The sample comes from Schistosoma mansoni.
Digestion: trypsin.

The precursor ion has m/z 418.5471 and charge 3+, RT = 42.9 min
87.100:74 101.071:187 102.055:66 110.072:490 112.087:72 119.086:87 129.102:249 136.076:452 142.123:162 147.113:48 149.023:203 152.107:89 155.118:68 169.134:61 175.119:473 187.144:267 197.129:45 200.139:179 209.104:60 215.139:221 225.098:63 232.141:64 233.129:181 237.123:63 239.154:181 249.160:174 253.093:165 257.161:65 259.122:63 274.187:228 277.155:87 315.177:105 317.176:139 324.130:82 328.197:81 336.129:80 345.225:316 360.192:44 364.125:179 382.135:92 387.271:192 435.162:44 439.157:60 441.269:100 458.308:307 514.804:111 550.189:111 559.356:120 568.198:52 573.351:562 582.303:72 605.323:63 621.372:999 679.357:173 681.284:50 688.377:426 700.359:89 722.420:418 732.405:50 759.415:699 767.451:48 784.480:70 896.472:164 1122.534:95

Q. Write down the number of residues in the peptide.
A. A total of 10 residues.

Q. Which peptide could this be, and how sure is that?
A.
- LEDHADWLVR - 99%

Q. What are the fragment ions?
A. 175.119 y1 | 274.187 y2 | 387.271 y3 | 573.351 y4 | 688.377 y5 | 759.415 y6 | 896.472 y7 | 681.284 b6 | 257.161 y2-NH3 | 1122.534 y9-H2O | 215.139 a2 | 324.130 internal-DHA | 364.125 internal-EDH-H2O | 382.135 internal-EDH | 439.157 internal-DHAD | 102.055 imm E | 110.072 imm H | 112.087 imm R-NH3

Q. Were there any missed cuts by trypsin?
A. It has none.

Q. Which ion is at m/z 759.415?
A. The m/z 759.415 peak is y6, meaning the last 6 residues (ADWLVR), charge 1+.

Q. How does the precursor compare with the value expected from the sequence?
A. Taking 418.5473 as the calculated m/z, the error equals -0.4 ppm.

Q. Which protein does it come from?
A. Surfeit locus protein, putative (A0A3Q0KTC7), residues 18 to 27.